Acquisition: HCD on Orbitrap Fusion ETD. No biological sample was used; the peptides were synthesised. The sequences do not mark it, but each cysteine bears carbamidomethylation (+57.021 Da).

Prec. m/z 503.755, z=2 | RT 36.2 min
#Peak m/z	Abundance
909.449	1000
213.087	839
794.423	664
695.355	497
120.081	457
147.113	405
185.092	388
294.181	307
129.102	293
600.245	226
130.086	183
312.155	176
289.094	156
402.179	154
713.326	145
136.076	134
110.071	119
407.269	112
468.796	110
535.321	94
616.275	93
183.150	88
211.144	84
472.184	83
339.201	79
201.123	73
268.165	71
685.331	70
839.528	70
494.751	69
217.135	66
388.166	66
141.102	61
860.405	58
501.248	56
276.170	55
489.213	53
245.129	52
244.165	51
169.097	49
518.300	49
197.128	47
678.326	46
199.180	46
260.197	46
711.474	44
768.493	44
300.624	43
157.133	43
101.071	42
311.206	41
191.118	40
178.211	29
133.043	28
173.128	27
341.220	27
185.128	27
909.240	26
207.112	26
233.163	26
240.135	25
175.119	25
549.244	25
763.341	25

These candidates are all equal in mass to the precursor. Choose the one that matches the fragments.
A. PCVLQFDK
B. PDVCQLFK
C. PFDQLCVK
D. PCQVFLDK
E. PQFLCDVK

PDVCQLFK, choice B. How many b and y ions does each candidate match? 3 for A, 13 for B, 4 for C, 3 for D and 3 for E.

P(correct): 0.99
Matched peaks: imm(Q) at 101.071; imm(F) at 120.081; y1-H2O at 129.102; y1-NH3 at 130.086; imm(C(cam)) at 133.043; y1 at 147.113; a2 at 185.092; b2 at 213.087; y4 2+ at 268.165; y2-H2O at 276.170; internal CQ at 289.094; y2 at 294.181; b3 at 312.155; internal VCQ at 388.166; internal CQL at 402.179; y3 at 407.269; b4 at 472.184; precursor-H2O 2+ at 494.751; internal VCQL at 501.248; y4-NH3 at 518.300; y4 at 535.321; internal CQLF at 549.244; b5 at 600.245; y5-NH3 at 678.326; a6 at 685.331; y5 at 695.355; b6 at 713.326; y6 at 794.423; y7 at 909.449